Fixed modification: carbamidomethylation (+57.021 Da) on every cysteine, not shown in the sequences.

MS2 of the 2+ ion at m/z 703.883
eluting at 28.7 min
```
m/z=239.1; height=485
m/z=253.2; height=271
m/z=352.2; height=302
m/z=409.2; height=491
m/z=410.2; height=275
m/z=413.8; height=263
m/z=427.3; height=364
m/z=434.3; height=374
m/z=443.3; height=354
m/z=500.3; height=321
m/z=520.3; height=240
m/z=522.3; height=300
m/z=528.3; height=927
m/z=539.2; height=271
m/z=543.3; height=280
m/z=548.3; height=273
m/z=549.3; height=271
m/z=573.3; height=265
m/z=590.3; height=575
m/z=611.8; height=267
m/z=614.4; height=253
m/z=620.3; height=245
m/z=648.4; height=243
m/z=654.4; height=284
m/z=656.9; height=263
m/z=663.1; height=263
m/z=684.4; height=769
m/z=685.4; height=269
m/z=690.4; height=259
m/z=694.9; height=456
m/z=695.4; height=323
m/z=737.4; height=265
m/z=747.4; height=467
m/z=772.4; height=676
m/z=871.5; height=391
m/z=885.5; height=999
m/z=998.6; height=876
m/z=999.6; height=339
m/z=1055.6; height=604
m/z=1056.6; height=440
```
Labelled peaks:
ion	m/z
y2	239.1
y3	352.2
y4	409.2
b9++	443.3
b5	500.3
y5	522.3
b11++	528.3
b6	614.4
precursor-H2O++	694.9
b8	772.4
b9	885.5
b10	998.6
b10 isotope	999.6
b11	1055.6
b11 isotope	1056.6
Top hit: SAKVNNASLIGLGY
Assignment confidence: 99%
Other possibilities: none
Mods: none; Formula: C62H103N17O20; Monoisotopic mass: 1405.7565 Da; Intensity explained: 49%; Cleavages seen: 7 of 13; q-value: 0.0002; Protein match: Non-selective voltage-gated ion channel VDAC3 (VDAC3, Q9Y277); Residues: 234-247; Protein's organism: Homo sapiens

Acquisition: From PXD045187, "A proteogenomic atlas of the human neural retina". The sample comes from Homo sapiens. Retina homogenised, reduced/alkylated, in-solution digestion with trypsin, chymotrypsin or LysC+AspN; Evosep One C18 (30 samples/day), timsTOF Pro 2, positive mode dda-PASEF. The sample: material: neural retina; clinical group: healthy (no visual impairment). Protease: chymotrypsin. Instrument for these spectra: timsTOF Pro 2. Fragments were measured at unit resolution, so match them within 0.5 m/z.